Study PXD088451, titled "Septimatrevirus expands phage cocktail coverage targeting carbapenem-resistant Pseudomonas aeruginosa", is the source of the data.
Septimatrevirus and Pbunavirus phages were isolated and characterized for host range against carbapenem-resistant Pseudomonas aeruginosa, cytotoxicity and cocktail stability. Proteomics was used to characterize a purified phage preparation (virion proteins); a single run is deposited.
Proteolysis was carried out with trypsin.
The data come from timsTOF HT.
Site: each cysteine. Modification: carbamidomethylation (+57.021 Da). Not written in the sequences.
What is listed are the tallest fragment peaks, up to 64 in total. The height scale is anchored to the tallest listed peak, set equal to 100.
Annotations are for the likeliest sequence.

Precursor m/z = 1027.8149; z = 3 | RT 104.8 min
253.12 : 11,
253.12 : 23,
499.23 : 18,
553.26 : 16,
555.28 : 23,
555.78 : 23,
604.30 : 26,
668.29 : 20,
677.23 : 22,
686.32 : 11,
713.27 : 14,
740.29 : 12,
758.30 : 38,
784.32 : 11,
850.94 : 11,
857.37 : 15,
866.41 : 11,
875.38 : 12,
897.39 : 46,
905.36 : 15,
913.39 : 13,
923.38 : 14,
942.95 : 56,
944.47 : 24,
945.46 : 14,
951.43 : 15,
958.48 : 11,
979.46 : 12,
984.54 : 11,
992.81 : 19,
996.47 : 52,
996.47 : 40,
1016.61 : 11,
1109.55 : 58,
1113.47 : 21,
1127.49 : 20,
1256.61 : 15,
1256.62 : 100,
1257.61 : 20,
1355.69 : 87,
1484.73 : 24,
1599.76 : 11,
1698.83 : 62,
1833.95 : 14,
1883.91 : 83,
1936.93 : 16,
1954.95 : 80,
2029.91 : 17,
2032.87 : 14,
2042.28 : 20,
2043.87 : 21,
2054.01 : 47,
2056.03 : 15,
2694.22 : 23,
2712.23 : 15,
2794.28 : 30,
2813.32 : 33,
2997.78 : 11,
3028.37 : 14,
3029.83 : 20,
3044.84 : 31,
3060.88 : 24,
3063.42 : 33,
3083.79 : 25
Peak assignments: 253.12 = y2, 553.26 = y6, 668.29 = y7, 913.39 = y10, 1127.49 = y12, 713.27 = b6, 784.32 = b7, 897.39 = b8, 996.47 = b9, 1109.55 = b10, 1256.62 = b11, 1355.69 = b12, 1484.73 = b13, 1599.76 = b14, 1698.83 = b15, 1883.91 = b17, 1954.95 = b18, 2054.01 = b19, 1936.93 = b18-18, 2712.23 = b27-18, 1257.61 = b11 iso1
ID: NQEPEDALVLFVEDVNAAVDGSTDGGSVFS
Probability correct: 0.99
Elemental formula: C132H201N33O52
Precursor mass error: +4.2 ppm
Bond coverage: 17 of 29
Protein match: Capsid and scaffold protein (A0A6M4B771)
Neutral mass: 3080.423 Da
Cleavage: one end was not made by the enzyme
Order not fixed by the main ion series: N1-D6, N16-A17, G21-T23, G25-V28, F29-S30